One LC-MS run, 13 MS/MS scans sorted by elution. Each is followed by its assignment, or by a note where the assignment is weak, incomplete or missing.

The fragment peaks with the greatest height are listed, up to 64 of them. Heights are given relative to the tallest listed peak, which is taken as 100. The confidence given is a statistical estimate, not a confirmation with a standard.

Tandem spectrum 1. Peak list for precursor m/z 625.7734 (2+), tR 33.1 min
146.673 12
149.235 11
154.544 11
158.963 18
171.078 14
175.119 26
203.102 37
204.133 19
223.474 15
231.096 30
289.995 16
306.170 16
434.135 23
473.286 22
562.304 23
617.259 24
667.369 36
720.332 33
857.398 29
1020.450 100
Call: TEYHDHLEGK with a sodium ion in place of a proton (+21.982 Da); the site is not settled [0.40]
What each peak is:
146.673 12 unassigned
149.235 11 unassigned
154.544 11 unassigned
158.963 18 unassigned
171.078 14 unassigned
175.119 26 unassigned
203.102 37 a2
204.133 19 y2
223.474 15 unassigned
231.096 30 b2
289.995 16 unassigned
306.170 16 unassigned
434.135 23 unassigned
473.286 22 unassigned
562.304 23 unassigned
617.259 24 p-NH3^2+
667.369 36 unassigned
720.332 33 y6
857.398 29 y7
1020.450 100 y8

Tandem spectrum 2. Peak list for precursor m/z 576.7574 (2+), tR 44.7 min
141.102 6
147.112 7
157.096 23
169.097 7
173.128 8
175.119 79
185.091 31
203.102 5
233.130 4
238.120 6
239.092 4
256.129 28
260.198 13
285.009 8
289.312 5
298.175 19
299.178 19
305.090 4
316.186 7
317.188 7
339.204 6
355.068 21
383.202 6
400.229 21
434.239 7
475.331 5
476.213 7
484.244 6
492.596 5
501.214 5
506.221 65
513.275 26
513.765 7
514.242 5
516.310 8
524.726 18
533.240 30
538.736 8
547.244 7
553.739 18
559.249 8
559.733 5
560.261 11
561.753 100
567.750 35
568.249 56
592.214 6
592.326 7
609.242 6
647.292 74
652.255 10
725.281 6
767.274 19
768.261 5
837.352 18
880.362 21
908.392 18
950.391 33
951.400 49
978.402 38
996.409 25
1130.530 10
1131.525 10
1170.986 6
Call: SPALDSC[+57.0215]PQR + a sodium ion in place of a proton (+21.982 Da) (site open) [0.90]
Protein's organism: Bdellovibrio bacteriovorus
What each peak is:
141.102 6 internal PA-CO
147.112 7 unassigned
157.096 23 a2
169.097 7 internal PA
173.128 8 unassigned
175.119 79 y1
185.091 31 b2
203.102 5 unassigned
233.130 4 unassigned
238.120 6 b3-H2O
239.092 4 unassigned
256.129 28 b3
260.198 13 unassigned
285.009 8 unassigned
289.312 5 unassigned
298.175 19 unassigned
299.178 19 unassigned
305.090 4 unassigned
316.186 7 unassigned
317.188 7 unassigned
339.204 6 unassigned
355.068 21 unassigned
383.202 6 y3-NH3
400.229 21 y3
434.239 7 unassigned
475.331 5 unassigned
476.213 7 unassigned
484.244 6 unassigned
492.596 5 unassigned
501.214 5 unassigned
506.221 65 b5
513.275 26 unassigned
513.765 7 unassigned
514.242 5 unassigned
516.310 8 unassigned
524.726 18 y9-NH3^2+
533.240 30 y9^2+
538.736 8 unassigned
547.244 7 unassigned
553.739 18 unassigned
559.249 8 unassigned
559.733 5 unassigned
560.261 11 y4
561.753 100 unassigned
567.750 35 p-H2O^2+
568.249 56 p-NH3^2+
592.214 6 unassigned
592.326 7 unassigned
609.242 6 unassigned
647.292 74 y5
652.255 10 unassigned
725.281 6 unassigned
767.274 19 y6-NH3
768.261 5 unassigned
837.352 18 unassigned
880.362 21 y7-NH3
908.392 18 unassigned
950.391 33 unassigned
951.400 49 y8-NH3
978.402 38 b9
996.409 25 unassigned
1130.530 10 unassigned
1131.525 10 unassigned
1170.986 6 unassigned

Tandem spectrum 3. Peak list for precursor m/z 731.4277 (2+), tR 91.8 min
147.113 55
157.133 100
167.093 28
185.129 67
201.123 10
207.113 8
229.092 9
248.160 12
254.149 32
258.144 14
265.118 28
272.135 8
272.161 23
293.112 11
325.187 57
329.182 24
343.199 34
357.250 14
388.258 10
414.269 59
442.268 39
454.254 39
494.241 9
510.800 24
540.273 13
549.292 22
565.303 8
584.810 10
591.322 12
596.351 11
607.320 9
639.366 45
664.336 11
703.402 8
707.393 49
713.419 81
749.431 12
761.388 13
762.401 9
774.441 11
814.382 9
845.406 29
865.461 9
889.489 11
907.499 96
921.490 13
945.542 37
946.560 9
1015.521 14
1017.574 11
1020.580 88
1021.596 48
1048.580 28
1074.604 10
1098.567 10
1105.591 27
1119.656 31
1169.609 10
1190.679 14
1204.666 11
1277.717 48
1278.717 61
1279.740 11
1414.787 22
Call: AISAVIH[+57.0215]GLEGPIK [0.75]
What each peak is:
147.113 55 y1
157.133 100 a2
167.093 28 unassigned
185.129 67 b2
201.123 10 internal IS
207.113 8 unassigned
229.092 9 unassigned
248.160 12 unassigned
254.149 32 b3-H2O
258.144 14 internal SAV
265.118 28 unassigned
272.135 8 unassigned
272.161 23 b3
293.112 11 unassigned
325.187 57 b4-H2O
329.182 24 unassigned
343.199 34 b4
357.250 14 y3
388.258 10 unassigned
414.269 59 y4
442.268 39 b5
454.254 39 y8^2+
494.241 9 unassigned
510.800 24 y9^2+
540.273 13 unassigned
549.292 22 unassigned
565.303 8 unassigned
584.810 10 unassigned
591.322 12 unassigned
596.351 11 unassigned
607.320 9 unassigned
639.366 45 y12^2+
664.336 11 unassigned
703.402 8 unassigned
707.393 49 unassigned
713.419 81 y7
749.431 12 b7
761.388 13 unassigned
762.401 9 unassigned
774.441 11 unassigned
814.382 9 unassigned
845.406 29 unassigned
865.461 9 unassigned
889.489 11 y8-H2O
907.499 96 y8
921.490 13 unassigned
945.542 37 unassigned
946.560 9 unassigned
1015.521 14 unassigned
1017.574 11 unassigned
1020.580 88 y9
1021.596 48 unassigned
1048.580 28 b10
1074.604 10 unassigned
1098.567 10 unassigned
1105.591 27 b11
1119.656 31 y10
1169.609 10 unassigned
1190.679 14 y11
1204.666 11 unassigned
1277.717 48 y12
1278.717 61 y12 isotope
1279.740 11 unassigned
1414.787 22 unassigned

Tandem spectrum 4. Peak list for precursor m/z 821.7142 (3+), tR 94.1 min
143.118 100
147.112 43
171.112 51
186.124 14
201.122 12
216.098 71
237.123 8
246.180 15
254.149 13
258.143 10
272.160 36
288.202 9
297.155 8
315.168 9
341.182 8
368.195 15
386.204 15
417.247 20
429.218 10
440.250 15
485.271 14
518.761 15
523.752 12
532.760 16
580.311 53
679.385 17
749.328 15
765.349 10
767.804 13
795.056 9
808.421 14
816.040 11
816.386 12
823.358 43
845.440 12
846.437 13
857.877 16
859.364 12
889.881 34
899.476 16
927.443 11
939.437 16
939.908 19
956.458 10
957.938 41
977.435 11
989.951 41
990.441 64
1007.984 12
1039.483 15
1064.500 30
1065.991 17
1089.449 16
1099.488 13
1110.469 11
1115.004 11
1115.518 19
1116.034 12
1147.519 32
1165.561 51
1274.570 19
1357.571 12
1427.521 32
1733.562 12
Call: unidentified

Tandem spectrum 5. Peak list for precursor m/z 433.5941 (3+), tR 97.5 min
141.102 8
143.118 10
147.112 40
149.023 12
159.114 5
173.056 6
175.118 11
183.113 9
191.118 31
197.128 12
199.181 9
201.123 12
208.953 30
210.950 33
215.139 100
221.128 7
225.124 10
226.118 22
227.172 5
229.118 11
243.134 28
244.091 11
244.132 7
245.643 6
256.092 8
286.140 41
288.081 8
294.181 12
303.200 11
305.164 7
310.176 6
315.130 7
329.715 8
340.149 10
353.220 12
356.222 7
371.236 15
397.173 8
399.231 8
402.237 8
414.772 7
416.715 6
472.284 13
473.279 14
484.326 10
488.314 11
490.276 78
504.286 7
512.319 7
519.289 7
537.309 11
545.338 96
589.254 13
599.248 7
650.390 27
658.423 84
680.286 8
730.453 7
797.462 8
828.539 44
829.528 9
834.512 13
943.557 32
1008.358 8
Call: LELDGILGK[+57.0215]GVK [0.35]; LELDGLLGK[+57.0215]GVK [0.35]
What each peak is (top candidate):
141.102 8 unassigned
143.118 10 unassigned
147.112 40 y1
149.023 12 unassigned
159.114 5 unassigned
173.056 6 internal DG
175.118 11 unassigned
183.113 9 unassigned
191.118 31 unassigned
197.128 12 unassigned
199.181 9 unassigned
201.123 12 internal LD-CO
208.953 30 unassigned
210.950 33 unassigned
215.139 100 a2
221.128 7 unassigned
225.124 10 b2-H2O
226.118 22 unassigned
227.172 5 unassigned
229.118 11 internal LD
243.134 28 b2
244.091 11 unassigned
244.132 7 unassigned
245.643 6 unassigned
256.092 8 unassigned
286.140 41 internal LDG
288.081 8 unassigned
294.181 12 unassigned
303.200 11 y3
305.164 7 unassigned
310.176 6 unassigned
315.130 7 unassigned
329.715 8 y6^2+
340.149 10 unassigned
353.220 12 unassigned
356.222 7 b3
371.236 15 unassigned
397.173 8 unassigned
399.231 8 unassigned
402.237 8 unassigned
414.772 7 y8^2+
416.715 6 unassigned
472.284 13 y9^2+
473.279 14 unassigned
484.326 10 unassigned
488.314 11 y4
490.276 78 b9-NH3^2+
504.286 7 unassigned
512.319 7 unassigned
519.289 7 unassigned
537.309 11 unassigned
545.338 96 y5
589.254 13 unassigned
599.248 7 unassigned
650.390 27 unassigned
658.423 84 y6
680.286 8 unassigned
730.453 7 unassigned
797.462 8 unassigned
828.539 44 y8
829.528 9 unassigned
834.512 13 unassigned
943.557 32 y9
1008.358 8 unassigned

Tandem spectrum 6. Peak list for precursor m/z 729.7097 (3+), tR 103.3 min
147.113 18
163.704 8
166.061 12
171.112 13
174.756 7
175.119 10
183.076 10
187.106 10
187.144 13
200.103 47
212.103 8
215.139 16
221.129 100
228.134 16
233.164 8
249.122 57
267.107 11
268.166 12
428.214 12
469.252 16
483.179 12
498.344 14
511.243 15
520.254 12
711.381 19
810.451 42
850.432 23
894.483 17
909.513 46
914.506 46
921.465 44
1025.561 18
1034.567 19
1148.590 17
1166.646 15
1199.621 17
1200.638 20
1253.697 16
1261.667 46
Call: TFLEEGGQASASVVVELHQGK picked at isotope +1 [0.90]
Mods: none
Order not fixed by the main ion series: T1-F2, L3-A9, A11-V13, E16-L17, H18-G20
What each peak is:
147.113 18 y1
163.704 8 unassigned
166.061 12 unassigned
171.112 13 unassigned
174.756 7 unassigned
175.119 10 unassigned
183.076 10 unassigned
187.106 10 y2-NH3
187.144 13 unassigned
200.103 47 unassigned
212.103 8 unassigned
215.139 16 unassigned
221.129 100 a2
228.134 16 unassigned
233.164 8 unassigned
249.122 57 b2
267.107 11 unassigned
268.166 12 unassigned
428.214 12 unassigned
469.252 16 y4
483.179 12 unassigned
498.344 14 unassigned
511.243 15 unassigned
520.254 12 unassigned
711.381 19 y6
810.451 42 y7
850.432 23 unassigned
894.483 17 unassigned
909.513 46 y8
914.506 46 unassigned
921.465 44 unassigned
1025.561 18 unassigned
1034.567 19 unassigned
1148.590 17 unassigned
1166.646 15 y11
1199.621 17 unassigned
1200.638 20 unassigned
1253.697 16 y12
1261.667 46 unassigned

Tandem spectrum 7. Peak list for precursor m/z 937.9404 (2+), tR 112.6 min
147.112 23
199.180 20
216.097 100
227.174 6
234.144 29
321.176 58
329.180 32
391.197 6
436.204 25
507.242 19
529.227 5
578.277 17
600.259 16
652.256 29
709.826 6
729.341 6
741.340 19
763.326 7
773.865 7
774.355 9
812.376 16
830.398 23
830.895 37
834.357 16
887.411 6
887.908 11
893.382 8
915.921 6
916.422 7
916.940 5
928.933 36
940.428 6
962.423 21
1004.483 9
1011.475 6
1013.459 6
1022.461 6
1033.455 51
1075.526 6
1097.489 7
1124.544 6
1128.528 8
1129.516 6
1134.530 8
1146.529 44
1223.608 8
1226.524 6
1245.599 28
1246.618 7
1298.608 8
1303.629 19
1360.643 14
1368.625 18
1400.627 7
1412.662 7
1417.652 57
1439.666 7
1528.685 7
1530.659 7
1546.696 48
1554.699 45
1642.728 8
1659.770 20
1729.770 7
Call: TNLEGDVLAQAYAADSSK with a sodium ion in place of a proton (+21.982 Da); the site is not settled [0.90]
Protein's organism: Bdellovibrio bacteriovorus
What each peak is:
147.112 23 y1
199.180 20 unassigned
216.097 100 b2
227.174 6 unassigned
234.144 29 y2
321.176 58 y3
329.180 32 b3
391.197 6 unassigned
436.204 25 y4
507.242 19 y5
529.227 5 unassigned
578.277 17 y6
600.259 16 unassigned
652.256 29 b6
709.826 6 unassigned
729.341 6 unassigned
741.340 19 y7
763.326 7 unassigned
773.865 7 y15^2+
774.355 9 unassigned
812.376 16 y8
830.398 23 y16^2+
830.895 37 y16^2+ isotope
834.357 16 unassigned
887.411 6 y17^2+
887.908 11 y17^2+ isotope
893.382 8 unassigned
915.921 6 unassigned
916.422 7 unassigned
916.940 5 unassigned
928.933 36 p-H2O^2+
940.428 6 y9
962.423 21 unassigned
1004.483 9 unassigned
1011.475 6 y10
1013.459 6 unassigned
1022.461 6 unassigned
1033.455 51 unassigned
1075.526 6 unassigned
1097.489 7 unassigned
1124.544 6 y11
1128.528 8 unassigned
1129.516 6 unassigned
1134.530 8 b11
1146.529 44 unassigned
1223.608 8 y12
1226.524 6 unassigned
1245.599 28 unassigned
1246.618 7 unassigned
1298.608 8 unassigned
1303.629 19 unassigned
1360.643 14 y13
1368.625 18 b13
1400.627 7 y14-NH3
1412.662 7 unassigned
1417.652 57 y14
1439.666 7 b14
1528.685 7 y15-H2O
1530.659 7 unassigned
1546.696 48 y15
1554.699 45 b15
1642.728 8 y16-NH3
1659.770 20 y16
1729.770 7 unassigned

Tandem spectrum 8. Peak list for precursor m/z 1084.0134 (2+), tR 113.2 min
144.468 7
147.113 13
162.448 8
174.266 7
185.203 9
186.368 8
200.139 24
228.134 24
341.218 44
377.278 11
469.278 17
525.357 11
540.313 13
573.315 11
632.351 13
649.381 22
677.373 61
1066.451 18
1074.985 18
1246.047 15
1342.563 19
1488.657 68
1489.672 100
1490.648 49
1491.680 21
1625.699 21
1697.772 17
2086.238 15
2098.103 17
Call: NLLQAHPSDYMTEEEFLK picked at isotope +2 [0.90]
Mods: none
Protein's organism: Bdellovibrio bacteriovorus
Order not fixed by the main ion series: N1-L2, P7-L17
What each peak is:
144.468 7 unassigned
147.113 13 y1
162.448 8 unassigned
174.266 7 unassigned
185.203 9 unassigned
186.368 8 unassigned
200.139 24 a2
228.134 24 b2
341.218 44 b3
377.278 11 unassigned
469.278 17 b4
525.357 11 unassigned
540.313 13 b5
573.315 11 unassigned
632.351 13 unassigned
649.381 22 a6
677.373 61 b6
1066.451 18 unassigned
1074.985 18 unassigned
1246.047 15 unassigned
1342.563 19 unassigned
1488.657 68 y12
1489.672 100 y12 isotope
1490.648 49 unassigned
1491.680 21 unassigned
1625.699 21 unassigned
1697.772 17 unassigned
2086.238 15 unassigned
2098.103 17 unassigned

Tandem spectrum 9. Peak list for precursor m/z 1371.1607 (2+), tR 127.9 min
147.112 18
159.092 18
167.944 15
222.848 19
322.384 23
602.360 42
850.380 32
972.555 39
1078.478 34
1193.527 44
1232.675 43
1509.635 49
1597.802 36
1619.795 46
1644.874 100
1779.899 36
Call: YSLYGHEIDDTTNPYEAGLGWVIK [0.90]
Mods: none
Protein's organism: Bdellovibrio bacteriovorus
Order not fixed by the main ion series: Y1-E7, I8-D9, T11-N13, P14-Y15, E16-L19, G20-I23
What each peak is:
147.112 18 y1
159.092 18 imm W
167.944 15 unassigned
222.848 19 unassigned
322.384 23 unassigned
602.360 42 y5
850.380 32 b7
972.555 39 y9
1078.478 34 b9
1193.527 44 b10
1232.675 43 y11
1509.635 49 b13
1597.802 36 unassigned
1619.795 46 unassigned
1644.874 100 unassigned
1779.899 36 unassigned

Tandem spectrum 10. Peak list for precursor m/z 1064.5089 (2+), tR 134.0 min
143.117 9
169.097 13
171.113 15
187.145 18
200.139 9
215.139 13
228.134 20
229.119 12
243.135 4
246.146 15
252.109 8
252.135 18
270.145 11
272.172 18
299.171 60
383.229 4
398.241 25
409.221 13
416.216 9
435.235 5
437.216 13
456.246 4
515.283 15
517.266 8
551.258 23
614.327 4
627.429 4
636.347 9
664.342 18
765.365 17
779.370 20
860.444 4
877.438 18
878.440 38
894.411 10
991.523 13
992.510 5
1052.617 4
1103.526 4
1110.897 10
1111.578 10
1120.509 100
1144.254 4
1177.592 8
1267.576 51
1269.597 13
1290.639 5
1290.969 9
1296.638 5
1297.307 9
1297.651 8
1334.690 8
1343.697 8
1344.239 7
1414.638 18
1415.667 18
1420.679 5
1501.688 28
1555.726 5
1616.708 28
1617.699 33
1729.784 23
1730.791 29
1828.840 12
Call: AVQVLDSFFPEEGSWYPR picked at isotope +1 [0.90]
Mods: none
Protein's organism: Bdellovibrio bacteriovorus
Order not fixed by the main ion series: A1-V2, P10-E11, G13-W15, P17-R18
What each peak is:
143.117 9 a2
169.097 13 unassigned
171.113 15 b2
187.145 18 unassigned
200.139 9 internal VQ-CO
215.139 13 unassigned
228.134 20 internal VQ
229.119 12 internal LD
243.135 4 unassigned
246.146 15 unassigned
252.109 8 unassigned
252.135 18 unassigned
270.145 11 unassigned
272.172 18 y2
299.171 60 b3
383.229 4 unassigned
398.241 25 b4
409.221 13 unassigned
416.216 9 unassigned
435.235 5 y3
437.216 13 unassigned
456.246 4 internal QVLD
515.283 15 unassigned
517.266 8 unassigned
551.258 23 unassigned
614.327 4 unassigned
627.429 4 unassigned
636.347 9 unassigned
664.342 18 unassigned
765.365 17 y6
779.370 20 unassigned
860.444 4 b8
877.438 18 unassigned
878.440 38 unassigned
894.411 10 y7
991.523 13 unassigned
992.510 5 unassigned
1052.617 4 unassigned
1103.526 4 unassigned
1110.897 10 unassigned
1111.578 10 unassigned
1120.509 100 y9
1144.254 4 unassigned
1177.592 8 unassigned
1267.576 51 y10
1269.597 13 unassigned
1290.639 5 unassigned
1290.969 9 unassigned
1296.638 5 unassigned
1297.307 9 unassigned
1297.651 8 unassigned
1334.690 8 unassigned
1343.697 8 unassigned
1344.239 7 unassigned
1414.638 18 y11
1415.667 18 unassigned
1420.679 5 unassigned
1501.688 28 y12
1555.726 5 unassigned
1616.708 28 y13
1617.699 33 y13 isotope
1729.784 23 y14
1730.791 29 y14 isotope
1828.840 12 y15

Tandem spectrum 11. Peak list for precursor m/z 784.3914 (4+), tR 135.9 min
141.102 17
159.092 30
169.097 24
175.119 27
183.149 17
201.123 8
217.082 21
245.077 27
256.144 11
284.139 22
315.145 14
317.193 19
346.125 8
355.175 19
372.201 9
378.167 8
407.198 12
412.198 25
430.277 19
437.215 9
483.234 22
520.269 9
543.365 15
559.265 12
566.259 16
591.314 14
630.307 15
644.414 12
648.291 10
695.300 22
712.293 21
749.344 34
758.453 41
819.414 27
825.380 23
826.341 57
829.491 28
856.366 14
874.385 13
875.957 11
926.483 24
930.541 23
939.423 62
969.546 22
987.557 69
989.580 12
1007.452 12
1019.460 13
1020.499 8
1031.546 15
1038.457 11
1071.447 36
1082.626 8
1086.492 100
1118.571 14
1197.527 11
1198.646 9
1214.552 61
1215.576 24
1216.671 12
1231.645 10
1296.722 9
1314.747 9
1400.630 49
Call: KYESGM[+15.9949]IMDPITLGPDHLVEEAVALMEK picked at isotope +2 [0.90]
Mods: oxidation on M6
Protein's organism: Bdellovibrio bacteriovorus
Order not fixed by the main ion series: K1-M6, M8-D9, P10-I11, G14-H17, V19-V23, A24-L25, M26-K28
What each peak is:
141.102 17 unassigned
159.092 30 unassigned
169.097 24 unassigned
175.119 27 unassigned
183.149 17 unassigned
201.123 8 unassigned
217.082 21 unassigned
245.077 27 unassigned
256.144 11 unassigned
284.139 22 unassigned
315.145 14 unassigned
317.193 19 unassigned
346.125 8 unassigned
355.175 19 unassigned
372.201 9 unassigned
378.167 8 unassigned
407.198 12 y3
412.198 25 unassigned
430.277 19 unassigned
437.215 9 y8-NH3^2+
483.234 22 unassigned
520.269 9 unassigned
543.365 15 unassigned
559.265 12 unassigned
566.259 16 unassigned
591.314 14 y5
630.307 15 unassigned
644.414 12 unassigned
648.291 10 unassigned
695.300 22 unassigned
712.293 21 b6
749.344 34 unassigned
758.453 41 unassigned
819.414 27 y15^2+
825.380 23 b7
826.341 57 unassigned
829.491 28 unassigned
856.366 14 unassigned
874.385 13 b16-NH3^2+
875.957 11 y16^2+
926.483 24 y17^2+
930.541 23 unassigned
939.423 62 unassigned
969.546 22 unassigned
987.557 69 unassigned
989.580 12 unassigned
1007.452 12 b9-CH4SO
1019.460 13 unassigned
1020.499 8 unassigned
1031.546 15 y19^2+
1038.457 11 unassigned
1071.447 36 b9
1082.626 8 unassigned
1086.492 100 unassigned
1118.571 14 y10
1197.527 11 unassigned
1198.646 9 unassigned
1214.552 61 unassigned
1215.576 24 unassigned
1216.671 12 unassigned
1231.645 10 y11
1296.722 9 unassigned
1314.747 9 unassigned
1400.630 49 unassigned

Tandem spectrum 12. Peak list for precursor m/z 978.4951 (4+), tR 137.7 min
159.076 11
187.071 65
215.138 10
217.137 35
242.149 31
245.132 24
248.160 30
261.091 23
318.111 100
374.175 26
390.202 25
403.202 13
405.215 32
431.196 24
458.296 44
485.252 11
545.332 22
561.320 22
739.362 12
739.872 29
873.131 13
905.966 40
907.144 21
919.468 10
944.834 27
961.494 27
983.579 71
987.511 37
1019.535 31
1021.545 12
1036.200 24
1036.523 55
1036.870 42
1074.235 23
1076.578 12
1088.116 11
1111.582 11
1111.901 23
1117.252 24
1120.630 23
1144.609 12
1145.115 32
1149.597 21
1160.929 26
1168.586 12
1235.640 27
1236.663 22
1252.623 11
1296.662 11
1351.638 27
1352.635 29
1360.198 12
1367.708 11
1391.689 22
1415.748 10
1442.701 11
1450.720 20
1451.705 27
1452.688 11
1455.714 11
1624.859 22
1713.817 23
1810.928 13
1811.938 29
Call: GEMIMELFELTAEQHLVQPTFVMDHPVEISPLTK picked at isotope +1 [0.90]
Mods: none
Protein's organism: Bdellovibrio bacteriovorus
Order not fixed by the main ion series: G1-E2, M5-L7, F8-E9, L10-Q14, H15-L16, V17-Q18, P19-M23, P26-I29, P31-L32, T33-K34
What each peak is:
159.076 11 a2
187.071 65 b2
215.138 10 unassigned
217.137 35 unassigned
242.149 31 unassigned
245.132 24 unassigned
248.160 30 y2
261.091 23 unassigned
318.111 100 b3
374.175 26 internal EMI
390.202 25 internal ELF
403.202 13 a4
405.215 32 unassigned
431.196 24 b4
458.296 44 y4
485.252 11 unassigned
545.332 22 y5
561.320 22 unassigned
739.362 12 unassigned
739.872 29 unassigned
873.131 13 unassigned
905.966 40 y16^2+
907.144 21 unassigned
919.468 10 unassigned
944.834 27 unassigned
961.494 27 y17-NH3^2+
983.579 71 y9
987.511 37 unassigned
1019.535 31 y18^2+
1021.545 12 unassigned
1036.200 24 y27^3+
1036.523 55 unassigned
1036.870 42 unassigned
1074.235 23 unassigned
1076.578 12 unassigned
1088.116 11 unassigned
1111.582 11 unassigned
1111.901 23 unassigned
1117.252 24 unassigned
1120.630 23 y10
1144.609 12 y20^2+
1145.115 32 y20^2+ isotope
1149.597 21 unassigned
1160.929 26 unassigned
1168.586 12 unassigned
1235.640 27 y11
1236.663 22 unassigned
1252.623 11 unassigned
1296.662 11 unassigned
1351.638 27 unassigned
1352.635 29 unassigned
1360.198 12 unassigned
1367.708 11 unassigned
1391.689 22 unassigned
1415.748 10 y25^2+
1442.701 11 unassigned
1450.720 20 unassigned
1451.705 27 unassigned
1452.688 11 unassigned
1455.714 11 unassigned
1624.859 22 unassigned
1713.817 23 unassigned
1810.928 13 y16
1811.938 29 y16 isotope

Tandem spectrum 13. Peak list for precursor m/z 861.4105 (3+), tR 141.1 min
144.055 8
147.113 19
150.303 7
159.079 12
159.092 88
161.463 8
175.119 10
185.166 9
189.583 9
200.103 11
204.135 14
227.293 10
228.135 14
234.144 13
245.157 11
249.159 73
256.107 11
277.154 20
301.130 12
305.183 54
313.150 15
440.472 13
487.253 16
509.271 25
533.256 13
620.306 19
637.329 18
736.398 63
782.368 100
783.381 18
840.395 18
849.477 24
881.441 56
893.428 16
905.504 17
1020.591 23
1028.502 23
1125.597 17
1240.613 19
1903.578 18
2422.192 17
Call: YLETFWAQVNWNFVSENFASK picked at isotope +2 [0.45]; YLETFWAQVN[+0.9840]WNFVSENFASK picked at isotope +1 [0.30]; YLETFWAQVNWN[+0.9840]FVSENFASK picked at isotope +1 [0.10]; YLETFWAQ[+0.9840]VNWNFVSENFASK picked at isotope +1 [0.05]
Protein's organism: Bdellovibrio bacteriovorus
What each peak is (top candidate):
144.055 8 unassigned
147.113 19 y1
150.303 7 unassigned
159.079 12 unassigned
159.092 88 imm W
161.463 8 unassigned
175.119 10 unassigned
185.166 9 unassigned
189.583 9 unassigned
200.103 11 internal AQ
204.135 14 unassigned
227.293 10 unassigned
228.135 14 internal QV
234.144 13 y2
245.157 11 unassigned
249.159 73 a2
256.107 11 unassigned
277.154 20 b2
301.130 12 internal NW
305.183 54 y3
313.150 15 unassigned
440.472 13 unassigned
487.253 16 unassigned
509.271 25 unassigned
533.256 13 unassigned
620.306 19 unassigned
637.329 18 unassigned
736.398 63 unassigned
782.368 100 y7
783.381 18 unassigned
840.395 18 b6
849.477 24 unassigned
881.441 56 y8
893.428 16 b7-H2O
905.504 17 unassigned
1020.591 23 unassigned
1028.502 23 y9
1125.597 17 unassigned
1240.613 19 unassigned
1903.578 18 unassigned
2422.192 17 unassigned

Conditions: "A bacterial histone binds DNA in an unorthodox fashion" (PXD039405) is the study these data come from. The sample: organism: Bdellovibrio bacteriovorus; material: cells; extract: whole cell extract; method: Q Exactive, HCD, 120 min gradient. The digestion used trypsin. Fragmented using HCD.